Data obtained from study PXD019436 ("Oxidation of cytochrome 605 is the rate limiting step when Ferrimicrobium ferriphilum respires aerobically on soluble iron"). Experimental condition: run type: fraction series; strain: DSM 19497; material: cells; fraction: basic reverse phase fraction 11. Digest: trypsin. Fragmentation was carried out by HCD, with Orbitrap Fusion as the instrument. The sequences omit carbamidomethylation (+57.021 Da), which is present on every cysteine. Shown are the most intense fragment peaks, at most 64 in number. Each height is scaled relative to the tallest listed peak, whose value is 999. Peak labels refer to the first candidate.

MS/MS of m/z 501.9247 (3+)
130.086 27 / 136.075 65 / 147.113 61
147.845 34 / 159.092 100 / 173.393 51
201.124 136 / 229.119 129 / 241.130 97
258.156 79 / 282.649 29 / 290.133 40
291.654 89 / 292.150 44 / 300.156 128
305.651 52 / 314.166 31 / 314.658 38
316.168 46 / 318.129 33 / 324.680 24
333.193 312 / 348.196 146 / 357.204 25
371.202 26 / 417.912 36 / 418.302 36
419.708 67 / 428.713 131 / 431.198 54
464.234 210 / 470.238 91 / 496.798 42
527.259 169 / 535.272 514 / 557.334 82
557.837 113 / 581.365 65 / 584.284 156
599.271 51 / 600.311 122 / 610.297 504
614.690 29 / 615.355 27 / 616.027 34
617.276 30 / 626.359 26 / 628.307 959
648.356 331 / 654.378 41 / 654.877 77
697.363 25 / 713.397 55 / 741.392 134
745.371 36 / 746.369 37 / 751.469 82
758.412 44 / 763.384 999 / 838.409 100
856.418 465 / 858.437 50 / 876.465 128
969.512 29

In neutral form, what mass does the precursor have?
Computed: 1502.752 Da. Method: (m/z − 1.00728) × 3.

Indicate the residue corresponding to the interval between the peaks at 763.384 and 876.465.
Observed 113.081, residue mass 113.084, matched to leucine or isoleucine (L/I).

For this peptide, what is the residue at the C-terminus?
Lysine, i.e. K.

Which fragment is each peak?
147.113 (y1 +K), 333.193 (y2 +W), 464.234 (y3 +M), 535.272 (y4 +A), 648.356 (y5 +L), 324.680 (y5²⁺), 763.384 (y6 +D), 876.465 (y7 +I), 258.156 (b2 +TR), 470.238 (b4 +PD), 527.259 (b5 +G), 628.307 (b6 +T), 314.658 (b6²⁺), 741.392 (b7 +I), 371.202 (b7²⁺), 856.418 (b8 +D), 428.713 (b8²⁺), 969.512 (b9 +L), 130.086 (y1-NH3), 316.168 (y2-NH3), 745.371 (y6-H2O), 241.130 (b2-NH3), 610.297 (b6-H2O), 305.651 (b6-H2O²⁺), 838.409 (b8-H2O), 419.708 (b8-H2O²⁺), 600.311 (a6), 713.397 (a7), 201.124 (internal ID-CO), 229.119 (internal ID), 290.133 (internal MW-CO), 300.156 (internal DLA), 318.129 (internal MW), 431.198 (internal DLAM), 599.271 (internal PDGTID), 159.092 (immonium W)

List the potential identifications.
1) TRPDGTIDLAMWK (99%)

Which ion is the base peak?
At m/z 763.384: y6, corresponding to the last 6 residues (DLAMWK), charge 1+.